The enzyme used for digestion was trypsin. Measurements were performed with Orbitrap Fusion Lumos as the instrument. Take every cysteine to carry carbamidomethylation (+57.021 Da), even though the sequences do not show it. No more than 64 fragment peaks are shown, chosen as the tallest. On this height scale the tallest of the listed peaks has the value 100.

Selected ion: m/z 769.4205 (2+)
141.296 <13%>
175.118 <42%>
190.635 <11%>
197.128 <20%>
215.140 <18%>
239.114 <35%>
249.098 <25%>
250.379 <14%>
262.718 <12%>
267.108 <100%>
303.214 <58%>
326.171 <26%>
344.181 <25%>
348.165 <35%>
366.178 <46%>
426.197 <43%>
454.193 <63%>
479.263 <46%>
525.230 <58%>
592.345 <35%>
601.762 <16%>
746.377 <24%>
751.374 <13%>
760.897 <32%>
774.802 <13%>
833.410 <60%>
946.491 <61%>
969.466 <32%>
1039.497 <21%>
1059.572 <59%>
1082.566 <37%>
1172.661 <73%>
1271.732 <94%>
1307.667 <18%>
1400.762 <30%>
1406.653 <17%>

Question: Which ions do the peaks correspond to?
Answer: y1 at 175.118, y2 at 303.214, y6 at 746.377, y7 at 833.410, y8 at 946.491, y9 at 1059.572, y10 at 1172.661, y11 at 1271.732, y12 at 1400.762, b2 at 267.108, b3 at 366.178, b4 at 479.263, b5 at 592.345, b2-18 at 249.098, b3-18 at 348.165, a2 at 239.114, parent-17^2 at 760.897

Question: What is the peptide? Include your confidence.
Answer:
- HEVLLISAEQDKR | 99%

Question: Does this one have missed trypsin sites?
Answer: 1 missed, following K12.

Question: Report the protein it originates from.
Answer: Vigilin (HDLBP, Q00341), residues 210 to 222.

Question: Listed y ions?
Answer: y1, y2, y6, y7, y8, y9, y10, y11 and y12.